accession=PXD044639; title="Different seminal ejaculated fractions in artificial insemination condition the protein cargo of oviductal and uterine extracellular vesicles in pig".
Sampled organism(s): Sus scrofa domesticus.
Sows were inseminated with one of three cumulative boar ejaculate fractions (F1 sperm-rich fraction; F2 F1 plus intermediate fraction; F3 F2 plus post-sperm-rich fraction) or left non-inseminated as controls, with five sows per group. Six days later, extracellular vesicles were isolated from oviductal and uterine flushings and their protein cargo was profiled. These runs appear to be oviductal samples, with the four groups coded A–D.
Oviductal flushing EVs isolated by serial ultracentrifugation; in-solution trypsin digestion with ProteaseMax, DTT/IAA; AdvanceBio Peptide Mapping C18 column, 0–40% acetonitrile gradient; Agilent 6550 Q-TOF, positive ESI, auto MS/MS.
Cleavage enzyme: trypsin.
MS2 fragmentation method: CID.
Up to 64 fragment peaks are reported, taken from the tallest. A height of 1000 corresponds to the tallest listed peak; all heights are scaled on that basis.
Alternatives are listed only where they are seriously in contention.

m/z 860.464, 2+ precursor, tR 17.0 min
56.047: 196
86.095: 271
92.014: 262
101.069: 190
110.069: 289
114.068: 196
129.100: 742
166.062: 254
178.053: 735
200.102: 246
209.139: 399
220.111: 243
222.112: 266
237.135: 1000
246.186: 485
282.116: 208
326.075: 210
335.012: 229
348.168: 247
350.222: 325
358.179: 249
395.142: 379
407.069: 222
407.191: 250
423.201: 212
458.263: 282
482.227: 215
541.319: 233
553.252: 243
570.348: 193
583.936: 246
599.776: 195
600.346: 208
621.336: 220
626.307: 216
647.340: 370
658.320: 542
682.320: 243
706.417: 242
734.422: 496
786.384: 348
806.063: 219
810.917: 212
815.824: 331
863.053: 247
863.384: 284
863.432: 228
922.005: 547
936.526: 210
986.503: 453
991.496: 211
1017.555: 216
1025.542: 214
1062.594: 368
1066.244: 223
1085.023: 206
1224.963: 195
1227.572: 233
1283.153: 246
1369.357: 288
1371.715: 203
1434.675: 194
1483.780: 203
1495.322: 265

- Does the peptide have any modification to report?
  No modification to report.

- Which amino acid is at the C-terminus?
  K, lysine.

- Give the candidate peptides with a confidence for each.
  VHLGDVISIQPCPDVK
ID confidence: 99%
Runners-up: -

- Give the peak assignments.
  458.263	y4
658.320	y6 +PC
786.384	y7 +Q
986.503	y9 +SI
1483.780	y14
810.917	y15 2+ +H
237.135	b2 +VH
350.222	b3 +L
621.336	b6 +GDV
734.422	b7 +I
1062.594	b10 +SIQ
209.139	a2
423.201	int. HLGD
86.095	imm(L/I)
110.069	imm(H)

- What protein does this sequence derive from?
  Transitional endoplasmic reticulum ATPase (VCP, P03974), residues 94 to 109 (other genes whose proteins hold it: 15).

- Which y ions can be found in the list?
  y4, y6, y7, y9, y14 and y15.

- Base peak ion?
  It is b2 at m/z 237.135: the first 2 residues (VH), charge 1+.